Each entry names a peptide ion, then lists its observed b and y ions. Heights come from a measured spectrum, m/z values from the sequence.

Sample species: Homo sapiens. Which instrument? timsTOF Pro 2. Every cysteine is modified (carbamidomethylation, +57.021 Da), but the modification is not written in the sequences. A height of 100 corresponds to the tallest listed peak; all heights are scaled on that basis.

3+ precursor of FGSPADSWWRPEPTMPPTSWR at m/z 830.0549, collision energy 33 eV
292.129 53 (b3+)
372.195 88 (y6++)
460.219 49 (b5+)
536.766 23 (y9++)
575.246 26 (b6+)
595.773 53 (b10++)
646.331 30 (y5+)
649.814 55 (y11++)
662.278 34 (b7+)
708.820 40 (b12++)
727.864 100 (y12++)
743.383 24 (y6+)
757.347 75 (b13++)
820.904 79 (y13++)
848.357 27 (b8+)
873.391 24 (b15++)
874.424 23 (y7+)
913.943 56 (y14++)
921.917 35 (b16++)
957.459 58 (y15++)
1014.973 34 (y16++)
1034.437 11 (b9+)
1050.491 44 (y17++)
1072.524 11 (y9+)
1099.018 38 (y18++)
1142.534 43 (y19++)
1157.523 11 (b20++)
1190.538 10 (b10+)
1298.620 37 (y11+)

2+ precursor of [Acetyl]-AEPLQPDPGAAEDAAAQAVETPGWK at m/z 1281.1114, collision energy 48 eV
243.098 20 (b2+)
340.150 35 (b3+)
390.214 22 (y3+)
453.234 38 (b4+)
487.266 100 (y4+)
581.293 53 (b5+)
588.314 55 (y5+)
678.346 24 (b6+)
717.357 47 (y6+)
793.373 15 (b7+)
816.425 48 (y7+)
887.462 25 (y8+)
1018.484 6 (b10+)
1089.521 6 (b11+)
1157.595 6 (y11+)

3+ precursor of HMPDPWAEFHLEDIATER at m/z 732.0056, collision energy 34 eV
481.186 76 (b4+)
542.275 62 (y9++)
681.308 53 (b11++)
704.357 79 (y6+)
833.400 40 (y7+)
857.415 100 (y14++)
946.484 19 (y8+)
963.455 64 (y16++)

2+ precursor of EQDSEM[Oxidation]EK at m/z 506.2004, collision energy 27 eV
258.108 38 (b2+)
276.155 50 (y2+)
373.135 27 (b3+)
423.191 31 (y3+)
552.233 12 (y4+)
639.265 100 (y5+)
754.292 95 (y6+)

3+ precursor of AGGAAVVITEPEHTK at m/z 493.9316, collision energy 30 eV
248.160 100 (y2+)
257.124 69 (b4+)
385.219 40 (y3+)
427.230 65 (b6+)
514.262 44 (y4+)
526.298 44 (b7+)
527.282 28 (y9++)
611.315 58 (y5+)
612.335 12 (y11++)
740.357 38 (y6+)
841.405 40 (y7+)
954.489 14 (y8+)
1053.557 80 (y9+)

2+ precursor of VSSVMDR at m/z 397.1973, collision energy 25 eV
274.140 12 (b3+)
290.146 12 (y2+)
421.186 25 (y3+)
520.255 19 (y4+)
607.287 78 (y5+)
694.319 100 (y6+)

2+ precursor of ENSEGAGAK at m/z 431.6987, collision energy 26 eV
218.150 28 (y2+)
275.171 100 (y3+)
346.208 34 (y4+)
403.230 73 (y5+)
532.273 25 (y6+)
619.305 45 (y7+)
733.348 28 (y8+)

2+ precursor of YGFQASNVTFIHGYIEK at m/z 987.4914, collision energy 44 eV
368.160 42 (b3+)
389.239 92 (y3+)
496.219 100 (b4+)
552.303 52 (y4+)
567.256 58 (b5+)
609.324 50 (y5+)
654.288 58 (b6+)
746.383 42 (y6+)
768.331 50 (b7+)
859.467 48 (y7+)
867.400 94 (b8+)
1006.536 69 (y8+)
1107.583 19 (y9+)
1407.727 54 (y12+)

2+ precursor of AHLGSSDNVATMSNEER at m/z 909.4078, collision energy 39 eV
209.103 95 (b2+)
304.162 46 (y2+)
322.187 100 (b3+)
379.209 43 (b4+)
433.204 40 (y3+)
466.241 51 (b5+)
634.279 37 (y5+)
765.320 17 (y6+)
866.367 49 (y7+)
881.411 34 (b9+)
937.404 20 (y8+)
952.448 78 (b10+)
1036.473 18 (y9+)
1496.628 15 (y14+)

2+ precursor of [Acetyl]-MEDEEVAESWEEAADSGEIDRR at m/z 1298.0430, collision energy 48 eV
418.128 86 (b3+)
547.170 35 (b4+)
676.213 46 (b5+)
775.281 100 (b6+)
832.427 60 (y7+)